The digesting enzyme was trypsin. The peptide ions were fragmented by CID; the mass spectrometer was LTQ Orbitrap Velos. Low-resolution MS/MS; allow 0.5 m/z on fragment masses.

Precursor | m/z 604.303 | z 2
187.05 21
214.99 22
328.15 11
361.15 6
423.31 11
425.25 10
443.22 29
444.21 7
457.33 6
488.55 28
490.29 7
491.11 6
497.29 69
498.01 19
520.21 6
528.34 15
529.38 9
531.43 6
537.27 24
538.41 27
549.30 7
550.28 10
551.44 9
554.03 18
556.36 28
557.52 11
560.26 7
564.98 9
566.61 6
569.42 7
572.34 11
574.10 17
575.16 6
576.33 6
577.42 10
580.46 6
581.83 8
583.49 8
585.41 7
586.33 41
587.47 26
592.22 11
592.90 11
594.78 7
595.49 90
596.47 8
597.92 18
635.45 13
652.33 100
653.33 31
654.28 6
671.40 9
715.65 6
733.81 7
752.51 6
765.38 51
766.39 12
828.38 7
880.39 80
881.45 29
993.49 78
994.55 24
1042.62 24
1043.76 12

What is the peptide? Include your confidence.
TLLDIDNTRM(ox)
Estimated probability: 0.99
Close rivals: nothing close

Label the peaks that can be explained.
187.05 is a2+, 328.15 is b3+, 423.31 is y3+, 425.25 is b4-H2O+, 443.22 is b4+, 444.21 is b4+ iso1, 497.29 is y8++, 520.21 is y4-NH3+, 528.34 is a5+, 537.27 is y4+, 538.41 is b5-H2O+, 554.03 is y9++, 556.36 is b5+, 557.52 is b5+ iso1, 595.49 is prec-H2O++, 652.33 is y5+, 653.33 is y5+ iso1, 671.40 is b6+, 765.38 is y6+, 766.39 is y6+ iso1, 880.39 is y7+, 881.45 is y7+ iso1, 993.49 is y8+, 994.55 is y8+ iso1, 1042.62 is b9+, 1043.76 is b9+ iso1

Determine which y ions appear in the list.
y3, y4, y5, y6, y7, y8 and y9.

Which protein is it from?
Keratin, type I cytoskeletal 9 (KRT9, P35527), residues 225 to 234.

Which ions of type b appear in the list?
b3, b4, b5, b6 and b9.